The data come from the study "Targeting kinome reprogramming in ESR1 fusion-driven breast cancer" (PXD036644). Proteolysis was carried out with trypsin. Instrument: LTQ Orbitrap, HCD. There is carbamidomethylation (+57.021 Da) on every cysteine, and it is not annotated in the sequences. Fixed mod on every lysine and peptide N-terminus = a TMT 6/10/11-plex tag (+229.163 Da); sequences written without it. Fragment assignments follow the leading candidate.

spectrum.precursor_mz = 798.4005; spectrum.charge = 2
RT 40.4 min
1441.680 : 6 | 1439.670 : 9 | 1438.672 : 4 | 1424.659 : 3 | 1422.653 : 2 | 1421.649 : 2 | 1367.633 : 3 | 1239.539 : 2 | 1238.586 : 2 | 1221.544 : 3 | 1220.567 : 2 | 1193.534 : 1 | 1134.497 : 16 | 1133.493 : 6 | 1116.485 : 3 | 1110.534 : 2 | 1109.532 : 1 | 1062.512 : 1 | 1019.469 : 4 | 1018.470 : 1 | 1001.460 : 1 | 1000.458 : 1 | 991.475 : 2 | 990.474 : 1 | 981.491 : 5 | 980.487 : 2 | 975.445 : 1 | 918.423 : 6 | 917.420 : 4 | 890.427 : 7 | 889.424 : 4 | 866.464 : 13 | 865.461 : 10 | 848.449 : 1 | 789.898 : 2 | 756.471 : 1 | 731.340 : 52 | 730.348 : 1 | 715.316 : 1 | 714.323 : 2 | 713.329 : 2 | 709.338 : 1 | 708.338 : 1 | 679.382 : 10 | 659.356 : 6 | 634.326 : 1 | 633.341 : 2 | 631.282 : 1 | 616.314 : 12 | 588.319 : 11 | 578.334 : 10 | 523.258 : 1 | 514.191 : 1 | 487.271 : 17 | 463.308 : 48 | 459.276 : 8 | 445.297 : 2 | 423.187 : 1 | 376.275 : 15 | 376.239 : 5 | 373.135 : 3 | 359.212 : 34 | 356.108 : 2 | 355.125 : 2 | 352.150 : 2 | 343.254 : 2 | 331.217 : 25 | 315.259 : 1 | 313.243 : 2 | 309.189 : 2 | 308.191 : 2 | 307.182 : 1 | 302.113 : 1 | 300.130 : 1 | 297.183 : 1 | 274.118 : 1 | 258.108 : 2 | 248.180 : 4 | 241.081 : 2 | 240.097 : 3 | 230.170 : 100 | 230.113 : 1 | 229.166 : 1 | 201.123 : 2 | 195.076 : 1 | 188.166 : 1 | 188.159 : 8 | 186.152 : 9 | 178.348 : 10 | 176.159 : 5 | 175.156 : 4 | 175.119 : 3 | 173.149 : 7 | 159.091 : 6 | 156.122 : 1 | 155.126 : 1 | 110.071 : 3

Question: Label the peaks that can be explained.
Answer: {"y_1 +K": 376.275, "y_2 +S": 463.308, "y_3 +D": 578.334, "y_4 +T": 679.382, "y_5 +W": 865.461, "y_6 +D": 980.487, "y_7 +E": 1109.532, "b_1 +E": 359.212, "b_2 +Q": 487.271, "b_3 +E": 616.314, "b_4 +D": 731.340, "b_5 +W": 917.420, "b_6 +T": 1018.470, "b_7 +D": 1133.493, "y_2-H2O": 445.297, "y_8-NH3": 1220.567, "b_4-H2O": 713.329, "b_6-H2O": 1000.458, "a_1": 331.217, "a_2": 459.276, "a_3": 588.319, "a_5": 889.424, "a_6": 990.474, "int(QE-CO)": 230.113, "int(QE-H2O)": 240.097, "int(QE)": 258.108, "int(DW-CO)": 274.118, "int(DW)": 302.113, "int(QED-H2O)": 355.125, "int(QED)": 373.135, "imm. W": 159.091, "cleaved tag": 230.170, "b_6-H2O iso1": 1001.460}

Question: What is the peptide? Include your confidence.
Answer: EQEDWTDSK, 0.99

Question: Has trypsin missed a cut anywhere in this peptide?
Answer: None were missed.